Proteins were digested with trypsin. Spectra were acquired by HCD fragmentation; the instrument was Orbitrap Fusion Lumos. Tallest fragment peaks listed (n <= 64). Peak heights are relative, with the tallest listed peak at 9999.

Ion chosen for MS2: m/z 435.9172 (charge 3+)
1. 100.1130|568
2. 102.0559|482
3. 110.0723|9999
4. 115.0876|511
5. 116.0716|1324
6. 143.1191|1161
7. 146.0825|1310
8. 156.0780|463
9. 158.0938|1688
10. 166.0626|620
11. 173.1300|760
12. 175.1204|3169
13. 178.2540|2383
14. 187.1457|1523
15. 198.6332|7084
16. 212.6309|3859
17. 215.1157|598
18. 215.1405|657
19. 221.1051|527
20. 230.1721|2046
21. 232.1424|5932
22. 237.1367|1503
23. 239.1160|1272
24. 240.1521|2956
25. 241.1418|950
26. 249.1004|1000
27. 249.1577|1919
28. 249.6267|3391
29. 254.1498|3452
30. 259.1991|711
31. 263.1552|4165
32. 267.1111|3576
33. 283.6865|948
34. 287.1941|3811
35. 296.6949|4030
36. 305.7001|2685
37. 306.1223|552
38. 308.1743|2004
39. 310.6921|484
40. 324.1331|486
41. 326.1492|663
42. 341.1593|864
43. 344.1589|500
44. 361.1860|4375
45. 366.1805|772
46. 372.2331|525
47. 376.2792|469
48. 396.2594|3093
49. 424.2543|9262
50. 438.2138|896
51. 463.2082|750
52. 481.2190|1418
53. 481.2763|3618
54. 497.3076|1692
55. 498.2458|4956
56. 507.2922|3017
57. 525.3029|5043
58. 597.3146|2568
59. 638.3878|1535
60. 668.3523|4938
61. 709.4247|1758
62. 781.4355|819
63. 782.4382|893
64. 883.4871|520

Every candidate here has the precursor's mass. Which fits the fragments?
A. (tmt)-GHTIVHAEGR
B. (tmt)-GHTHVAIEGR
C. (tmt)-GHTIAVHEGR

C, which is (tmt)-GHTIAVHEGR.

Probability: 99%
Identified fragments: 175.1204 y1 +R | 232.1424 y2 +G | 361.1860 y3 +E | 498.2458 y4 +H | 249.6267 y4^2 | 597.3146 y5 +V | 668.3523 y6 +A | 781.4355 y7 +I | 287.1941 b1 +(tmt)-G | 424.2543 b2 +H | 212.6309 b2^2 | 525.3029 b3 +T | 263.1552 b3^2 | 638.3878 b4 +I | 709.4247 b5 +A | 158.0938 y1-17 | 215.1157 y2-17 | 344.1589 y3-17 | 481.2190 y4-17 | 507.2922 b3-18 | 254.1498 b3-18^2 | 310.6921 b4-18^2 | 259.1991 a1 | 396.2594 a2 | 497.3076 a3 | 187.1457 int. TI-28 | 215.1405 int. TI | 221.1051 int. HT-18 | 237.1367 int. VH | 239.1160 int. HT | 249.1004 int. HE-18 | 267.1111 int. HE | 306.1223 int. HEG-18 | 308.1743 int. AVH | 324.1331 int. HEG | 366.1805 int. VHE | 102.0559 immonium E | 110.0723 immonium H | 230.1721 tag ion